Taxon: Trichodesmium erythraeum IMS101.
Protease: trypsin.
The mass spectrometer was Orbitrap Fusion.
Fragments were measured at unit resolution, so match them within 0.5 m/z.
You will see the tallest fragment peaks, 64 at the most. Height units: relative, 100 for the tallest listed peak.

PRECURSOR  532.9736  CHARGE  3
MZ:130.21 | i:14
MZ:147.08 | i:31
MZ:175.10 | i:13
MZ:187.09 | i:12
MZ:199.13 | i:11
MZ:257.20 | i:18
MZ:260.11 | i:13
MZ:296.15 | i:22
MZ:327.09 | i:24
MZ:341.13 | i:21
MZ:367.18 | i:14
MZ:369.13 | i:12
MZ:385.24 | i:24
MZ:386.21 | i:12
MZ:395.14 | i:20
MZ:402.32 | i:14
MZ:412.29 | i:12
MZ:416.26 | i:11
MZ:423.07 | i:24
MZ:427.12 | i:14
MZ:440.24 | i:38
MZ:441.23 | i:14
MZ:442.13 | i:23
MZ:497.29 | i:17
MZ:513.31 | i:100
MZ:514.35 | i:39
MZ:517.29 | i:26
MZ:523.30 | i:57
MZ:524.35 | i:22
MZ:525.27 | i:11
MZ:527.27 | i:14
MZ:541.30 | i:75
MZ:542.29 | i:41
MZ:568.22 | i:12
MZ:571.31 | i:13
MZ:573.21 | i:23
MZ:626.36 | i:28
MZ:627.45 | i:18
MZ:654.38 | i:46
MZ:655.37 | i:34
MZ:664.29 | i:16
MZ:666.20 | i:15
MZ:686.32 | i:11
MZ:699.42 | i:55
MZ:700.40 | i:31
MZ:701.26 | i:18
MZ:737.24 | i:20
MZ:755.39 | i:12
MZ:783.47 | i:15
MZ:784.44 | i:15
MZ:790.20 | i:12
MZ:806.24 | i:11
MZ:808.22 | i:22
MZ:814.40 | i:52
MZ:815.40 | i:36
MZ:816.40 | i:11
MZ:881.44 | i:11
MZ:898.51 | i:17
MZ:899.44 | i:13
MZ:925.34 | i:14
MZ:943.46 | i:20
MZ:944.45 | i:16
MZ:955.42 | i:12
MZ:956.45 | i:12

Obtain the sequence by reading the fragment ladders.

The neutral mass of the precursor (m/z 532.9736, 3+) is 1595.899 Da.

Beginning at water plus a proton (19.018), read the y ions from the C-terminus:
y1 147.08: +128.06 = K/Q
y3 416.26: +269.18 = maybe L/I + R; order not shown
y4 513.31: +97.05 = P
y? 699.42: +186.11 = maybe W, or A + D, or E + G, or S + V; order not shown
y? 814.40: +114.98 = D
y? 943.46: +129.06 = E
Spacing between the final y ion and MH+: 653.45 = a stretch of undetermined residues

For the b series, read from the N-terminus and start from a proton (1.007):
b? 341.13: +340.12 = a stretch of undetermined residues
b? 440.24: +99.11 = V
b? 541.30: +101.06 = T
b? 654.38: +113.08 = L/I
b? 783.47: +129.09 = E
b? 898.51: +115.04 = D
b? 955.42: +56.91 = G

Between the cleavages of b 955.42 and y 513.31, by the precursor mass: 129.18 = E

Putting the steps together: <gap 340.12>VTLEDGEP<gap 269.18>(K/Q). This is not a full sequence. I and L are not distinguished.

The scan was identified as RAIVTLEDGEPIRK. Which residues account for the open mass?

RAI accounts for the 340.12 gap (calc. 340.222).
IR accounts for the 269.18 gap (calc. 269.185).
The whole peptide comes to 1595.900 Da, against 1595.899 measured.

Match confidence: 99%
Ion assignments: y1 147.08 | y4^2 257.20 | b3 341.13 | a4 412.29 | y3 416.26 | b4 440.24 | b4+i 441.23 | y4 513.31 | y4+i 514.35 | b5-H2O 523.30 | b5-H2O+i 524.35 | prec-H2O^3 527.27 | b5 541.30 | a6 626.36 | b6 654.38 | y6 699.42 | y6+i 700.40 | b7 783.47 | y7 814.40 | b8 898.51 | y8 943.46 | b9 955.42